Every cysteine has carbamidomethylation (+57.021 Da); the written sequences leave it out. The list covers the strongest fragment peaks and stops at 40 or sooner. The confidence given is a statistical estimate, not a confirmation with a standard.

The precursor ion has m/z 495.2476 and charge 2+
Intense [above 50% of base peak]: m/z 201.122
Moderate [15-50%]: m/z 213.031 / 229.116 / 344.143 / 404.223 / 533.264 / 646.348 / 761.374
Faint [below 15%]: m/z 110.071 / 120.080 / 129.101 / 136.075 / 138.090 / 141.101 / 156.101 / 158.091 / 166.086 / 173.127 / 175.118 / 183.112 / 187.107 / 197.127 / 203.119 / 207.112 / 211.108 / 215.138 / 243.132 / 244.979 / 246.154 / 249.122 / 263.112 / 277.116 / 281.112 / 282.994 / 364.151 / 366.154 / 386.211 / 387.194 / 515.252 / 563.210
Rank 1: no reliable match

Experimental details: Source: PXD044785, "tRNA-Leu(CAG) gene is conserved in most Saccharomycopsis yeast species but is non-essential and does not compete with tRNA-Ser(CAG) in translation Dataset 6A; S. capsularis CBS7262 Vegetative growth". The sample comes from Saccharomycopsis capsularis. The proteins were cleaved with trypsin. Acquisition was done on Q Exactive. The peak lists were processed by MaxQuant, which moves fragments of known charge to their 1+ m/z.